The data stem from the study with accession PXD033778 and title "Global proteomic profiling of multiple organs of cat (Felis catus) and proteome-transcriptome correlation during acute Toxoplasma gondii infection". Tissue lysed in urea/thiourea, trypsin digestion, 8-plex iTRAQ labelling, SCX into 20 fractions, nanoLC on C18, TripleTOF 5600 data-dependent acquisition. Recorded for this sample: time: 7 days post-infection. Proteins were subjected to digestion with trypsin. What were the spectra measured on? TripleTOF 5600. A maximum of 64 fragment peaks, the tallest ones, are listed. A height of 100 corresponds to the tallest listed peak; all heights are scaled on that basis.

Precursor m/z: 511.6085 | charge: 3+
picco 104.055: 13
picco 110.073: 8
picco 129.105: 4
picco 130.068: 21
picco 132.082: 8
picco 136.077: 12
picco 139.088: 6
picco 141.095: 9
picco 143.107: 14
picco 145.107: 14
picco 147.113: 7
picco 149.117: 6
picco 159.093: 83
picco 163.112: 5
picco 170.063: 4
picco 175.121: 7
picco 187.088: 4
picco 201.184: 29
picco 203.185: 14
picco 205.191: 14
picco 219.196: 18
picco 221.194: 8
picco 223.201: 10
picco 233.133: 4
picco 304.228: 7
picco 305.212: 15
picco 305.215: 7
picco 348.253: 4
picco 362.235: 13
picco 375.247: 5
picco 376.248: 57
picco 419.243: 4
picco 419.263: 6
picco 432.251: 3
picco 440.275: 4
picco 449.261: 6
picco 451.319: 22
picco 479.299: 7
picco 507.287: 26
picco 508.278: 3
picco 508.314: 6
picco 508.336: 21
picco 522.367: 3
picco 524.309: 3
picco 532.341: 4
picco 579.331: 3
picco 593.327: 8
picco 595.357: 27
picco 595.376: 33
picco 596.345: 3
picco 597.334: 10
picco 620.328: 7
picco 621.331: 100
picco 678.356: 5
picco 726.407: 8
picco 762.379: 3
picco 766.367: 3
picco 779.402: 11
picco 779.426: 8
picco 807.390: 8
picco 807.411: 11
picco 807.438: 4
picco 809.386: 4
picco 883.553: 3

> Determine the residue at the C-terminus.
Lysine, K.

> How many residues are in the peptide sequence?
8 residues.

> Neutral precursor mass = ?
Using (m/z − 1.00728) × 3, the mass is 1531.804 Da.

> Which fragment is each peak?
- y1, 451.32
- y2, 508.34
- y3, 595.38
- y4, 726.41
- b1, 376.25
- b2, 507.29
- b3, 621.33
- b4, 807.41
- a1, 348.25
- a2, 479.30
- a3, 593.33
- immonium M, 104.06
- immonium W, 159.09
- whole tag, 305.21

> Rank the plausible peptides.
1) (itraq8)-AMNWMSGK(itraq8): 99%

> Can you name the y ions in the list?
y1, y2, y3 and y4.

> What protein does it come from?
ATP-dependent 6-phosphofructokinase (PFKM, A0ABI8AH60), residues 762 to 769.

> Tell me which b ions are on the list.
b1, b2, b3 and b4.

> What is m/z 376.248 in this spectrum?
Ion b1 is the peak at m/z 376.248: the first residue (A), charge 1+.